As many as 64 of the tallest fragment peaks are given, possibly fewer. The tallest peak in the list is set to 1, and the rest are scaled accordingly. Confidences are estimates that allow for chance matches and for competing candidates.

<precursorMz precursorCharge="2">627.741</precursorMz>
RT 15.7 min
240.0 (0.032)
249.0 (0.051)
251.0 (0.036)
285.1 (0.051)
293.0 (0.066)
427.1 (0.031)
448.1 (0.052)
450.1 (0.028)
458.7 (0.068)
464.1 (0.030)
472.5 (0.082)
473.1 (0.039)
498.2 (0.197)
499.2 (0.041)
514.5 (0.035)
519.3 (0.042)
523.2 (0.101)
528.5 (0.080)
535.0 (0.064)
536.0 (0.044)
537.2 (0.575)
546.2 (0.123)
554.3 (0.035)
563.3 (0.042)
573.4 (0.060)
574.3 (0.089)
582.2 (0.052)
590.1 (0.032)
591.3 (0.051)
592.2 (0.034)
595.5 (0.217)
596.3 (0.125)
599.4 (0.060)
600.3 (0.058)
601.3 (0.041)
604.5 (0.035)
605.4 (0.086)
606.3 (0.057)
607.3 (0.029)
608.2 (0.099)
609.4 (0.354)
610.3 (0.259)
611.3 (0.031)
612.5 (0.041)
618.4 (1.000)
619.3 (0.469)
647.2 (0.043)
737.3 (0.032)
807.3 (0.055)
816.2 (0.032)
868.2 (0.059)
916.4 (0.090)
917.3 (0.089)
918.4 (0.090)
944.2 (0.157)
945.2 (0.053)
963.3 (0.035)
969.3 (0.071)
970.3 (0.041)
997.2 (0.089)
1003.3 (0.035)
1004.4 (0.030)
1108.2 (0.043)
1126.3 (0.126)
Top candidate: KEEMEC[Carbamidomethyl]HEY
Match probability: 0.99
Lower-ranked matches: none in contention
Monoisotopic mass: 1253.4693 Da | Intensity explained: 42% | Bond coverage: 8 of 8 | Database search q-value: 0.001 | Observed mass: 1253.467 Da | Order not shown by the fragments: none
Peak assignments: 240.0 b2-H2O | 293.0 y2-H2O | 448.1 y3 | 472.5 b7(2+) | 537.2 b8(2+) | 590.1 y4-H2O | 608.2 y4 | 618.4 parent-H2O(2+) | 647.2 b5 | 737.3 y5 | 807.3 b6 | 868.2 y6 | 916.4 a7 | 944.2 b7 | 945.2 b7+i | 997.2 y7 | 1108.2 y8-H2O | 1126.3 y8

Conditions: The sample: run type: standard; material: synthetic tryptic peptide pool. MS/MS on Orbitrap Fusion ETD, fragmentation by CID. Expect fragment mass errors of up to 0.5 m/z. Source: synthetic peptides.